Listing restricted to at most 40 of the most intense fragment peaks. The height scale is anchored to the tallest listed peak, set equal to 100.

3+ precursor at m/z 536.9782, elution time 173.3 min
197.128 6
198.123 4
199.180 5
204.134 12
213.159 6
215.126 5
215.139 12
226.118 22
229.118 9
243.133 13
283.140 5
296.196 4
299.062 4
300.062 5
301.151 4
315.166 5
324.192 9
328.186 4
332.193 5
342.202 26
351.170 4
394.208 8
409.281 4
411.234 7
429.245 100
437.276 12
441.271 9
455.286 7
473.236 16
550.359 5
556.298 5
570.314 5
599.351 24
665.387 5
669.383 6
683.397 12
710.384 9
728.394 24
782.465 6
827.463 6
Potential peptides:
1. ELVLLDVVEGIPQGK 0.99
Molecular formula: C73H125N17O23
Theoretical neutral mass: 1607.9134 Da
Mass error: -0.4 ppm
Bond coverage: 10 of 14
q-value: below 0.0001
From protein: Malate dehydrogenase (mdh, P80039)
Taxon: Chlorobaculum tepidum
Residues the ladder does not order: E1-L2, L5-D6, G10-I11, G14-K15
Fragment assignments: 198.123: internal PQ-CO, 204.134: y2, 213.159: internal LV, 215.126: y4 2+, 215.139: a2, 226.118: internal PQ, 229.118: internal LD, 243.133: b2, 283.140: internal PQG, 315.166: y3-NH3, 324.192: b3-H2O, 328.186: internal LDV, 332.193: y3, 342.202: b3, 411.234: y4-H2O, 429.245: y4, 437.276: b4-H2O, 441.271: internal VLLD, 455.286: b4, 550.359: b5-H2O, 599.351: y6, 665.387: b6-H2O, 683.397: b6, 710.384: y7-H2O, 728.394: y7, 782.465: b7, 827.463: y8

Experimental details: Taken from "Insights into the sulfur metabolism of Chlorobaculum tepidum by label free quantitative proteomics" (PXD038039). The sample under study is from Chlorobaculum tepidum TLS. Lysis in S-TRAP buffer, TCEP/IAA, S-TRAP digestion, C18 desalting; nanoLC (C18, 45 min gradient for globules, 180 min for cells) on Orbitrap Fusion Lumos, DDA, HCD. Conditions of this sample: material: whole cell lysate; time: 40 hours post incubation. Proteolysis: trypsin. Which fragmentation method? HCD.